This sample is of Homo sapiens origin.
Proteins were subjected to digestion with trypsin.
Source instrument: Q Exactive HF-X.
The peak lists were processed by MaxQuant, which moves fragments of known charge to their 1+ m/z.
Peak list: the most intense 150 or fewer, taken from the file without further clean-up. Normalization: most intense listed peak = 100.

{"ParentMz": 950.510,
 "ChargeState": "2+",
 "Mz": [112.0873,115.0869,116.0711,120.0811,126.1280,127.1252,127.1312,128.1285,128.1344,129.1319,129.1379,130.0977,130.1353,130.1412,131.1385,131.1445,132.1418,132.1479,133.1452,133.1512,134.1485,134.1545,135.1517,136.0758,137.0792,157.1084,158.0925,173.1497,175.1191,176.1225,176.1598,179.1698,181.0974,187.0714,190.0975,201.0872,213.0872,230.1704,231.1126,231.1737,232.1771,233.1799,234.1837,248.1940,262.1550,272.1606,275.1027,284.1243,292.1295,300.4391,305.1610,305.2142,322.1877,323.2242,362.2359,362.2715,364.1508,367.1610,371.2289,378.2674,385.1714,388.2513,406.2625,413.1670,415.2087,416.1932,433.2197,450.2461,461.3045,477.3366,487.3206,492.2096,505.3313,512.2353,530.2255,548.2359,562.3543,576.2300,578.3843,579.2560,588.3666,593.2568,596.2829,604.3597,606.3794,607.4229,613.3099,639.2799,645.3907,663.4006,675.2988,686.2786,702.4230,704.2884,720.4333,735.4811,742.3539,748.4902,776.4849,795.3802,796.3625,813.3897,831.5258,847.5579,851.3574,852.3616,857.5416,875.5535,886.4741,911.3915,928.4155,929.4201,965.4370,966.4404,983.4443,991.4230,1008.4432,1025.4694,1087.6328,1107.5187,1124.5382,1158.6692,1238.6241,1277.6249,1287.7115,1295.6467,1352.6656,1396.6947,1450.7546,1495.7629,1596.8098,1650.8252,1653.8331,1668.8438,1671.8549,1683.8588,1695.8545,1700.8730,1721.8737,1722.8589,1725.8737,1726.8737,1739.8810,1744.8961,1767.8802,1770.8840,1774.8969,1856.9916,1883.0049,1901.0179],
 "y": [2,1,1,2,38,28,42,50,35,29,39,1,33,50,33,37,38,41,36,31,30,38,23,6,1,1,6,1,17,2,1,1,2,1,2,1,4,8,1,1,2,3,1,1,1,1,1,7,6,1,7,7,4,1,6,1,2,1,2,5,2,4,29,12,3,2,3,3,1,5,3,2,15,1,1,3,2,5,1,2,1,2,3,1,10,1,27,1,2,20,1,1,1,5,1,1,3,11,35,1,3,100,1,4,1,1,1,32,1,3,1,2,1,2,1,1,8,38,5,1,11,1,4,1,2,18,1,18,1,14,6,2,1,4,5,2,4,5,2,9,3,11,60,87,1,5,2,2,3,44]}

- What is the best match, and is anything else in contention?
  (tmtpro)-TVTGLVPDAEYQFR (0.99)

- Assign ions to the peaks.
  175.1191: y1
322.1877: y2
450.2461: y3
613.3099: y4
742.3539: y5
813.3897: y6
928.4155: y7
1025.4694: y8
1124.5382: y9
406.2625: b1
505.3313: b2
606.3794: b3
663.4006: b4
776.4849: b5
875.5535: b6
1087.6328: b8
1158.6692: b9
1287.7115: b10
157.1084: y1-H2O
158.0925: y1-NH3
305.1610: y2-NH3
433.2197: y3-NH3
596.2829: y4-NH3
795.3802: y6-H2O
796.3625: y6-NH3
911.3915: y7-NH3
1008.4432: y8-NH3
1107.5187: y9-NH3
1277.6249: y11-NH3
487.3206: b2-H2O
588.3666: b3-H2O
645.3907: b4-H2O
857.5416: b6-H2O
378.2674: a1
477.3366: a2
578.3843: a3
748.4902: a5
847.5579: a6
187.0714: DA internal
201.0872: AE internal
213.0872: PD internal
272.1606: TGL internal
284.1243: PDA internal
292.1295: YQ internal
364.1508: AEY internal
371.2289: VTGL internal
413.1670: PDAE internal
492.2096: AEYQ internal
576.2300: PDAEY internal
704.2884: PDAEYQ internal
112.0873: imm. R-NH3
120.0811: imm. F
136.0758: imm. Y
305.2142: intact tag
126.1280: reporter ion
127.1252: reporter ion
127.1312: reporter ion
128.1285: reporter ion
128.1344: reporter ion
129.1319: reporter ion
129.1379: reporter ion
130.1353: reporter ion
130.1412: reporter ion
131.1385: reporter ion
131.1445: reporter ion
132.1418: reporter ion
132.1479: reporter ion
133.1452: reporter ion
133.1512: reporter ion
134.1485: reporter ion
134.1545: reporter ion
135.1517: reporter ion
137.0792: imm. Y iso1
176.1225: y1 iso1

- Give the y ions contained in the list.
  y1, y2, y3, y4, y5, y6, y7, y8 and y9.

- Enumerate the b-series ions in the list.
  b1, b2, b3, b4, b5, b6, b8, b9 and b10.

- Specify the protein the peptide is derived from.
  Titin (TTN, Q8WZ42), residues 31317 to 31330.

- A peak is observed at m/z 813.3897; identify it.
  The identity of the m/z 813.3897 peak is y6: the last 6 residues (AEYQFR), charge 1+.